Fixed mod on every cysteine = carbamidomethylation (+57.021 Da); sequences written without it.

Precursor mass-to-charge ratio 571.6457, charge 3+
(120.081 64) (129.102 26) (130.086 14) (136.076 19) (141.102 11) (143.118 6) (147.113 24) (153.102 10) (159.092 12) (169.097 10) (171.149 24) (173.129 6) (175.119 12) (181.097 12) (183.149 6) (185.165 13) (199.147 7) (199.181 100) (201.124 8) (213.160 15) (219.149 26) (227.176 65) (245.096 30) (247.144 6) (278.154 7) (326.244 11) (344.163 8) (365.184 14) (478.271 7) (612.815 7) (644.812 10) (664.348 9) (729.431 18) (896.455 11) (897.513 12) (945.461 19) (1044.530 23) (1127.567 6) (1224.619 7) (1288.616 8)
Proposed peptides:
- LLVVPM(+15.99)VGSHWLSMK (99%)
PTMs: oxidation on M6 | Molecular formula: C79H129N19O19S2 | Share of listed intensity explained: 64% | From protein: glucuronosyltransferase (UGT1A1, A0A8V0Y9N8) | Measured neutral mass: 1711.915 Da
Assignments:
- 147.113: y1
- 278.154: y2
- 365.184: y3
- 478.271: y4
- 664.348: y5
- 945.461: y8
- 1044.530: y9
- 1288.616: y11
- 644.812: y11 2+
- 227.176: b2
- 326.244: b3
- 129.102: y1-H2O
- 130.086: y1-NH3
- 1127.567: y10-CH4SO
- 1224.619: y11-CH4SO
- 612.815: y11-CH4SO 2+
- 199.181: a2
- 173.129: internal LS-CO
- 185.165: internal LV-CO
- 201.124: internal LS
- 213.160: internal LV
- 245.096: internal PM(+15.99)
- 344.163: internal VPM(+15.99)
- 159.092: immonium W

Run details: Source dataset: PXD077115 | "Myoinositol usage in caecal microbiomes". Species: Gallus gallus. Sample details: material: enrichment culture cell pellet from caecal digesta; treatment: 13C-labelled myo-inositol, 1 mM; dose: 1 mM; time: 8 hour incubation; medium: anaerobic minimal medium, 39 °C. The proteins were cleaved with trypsin. The instrument in this experiment was Q Exactive HF; ions were fragmented by HCD.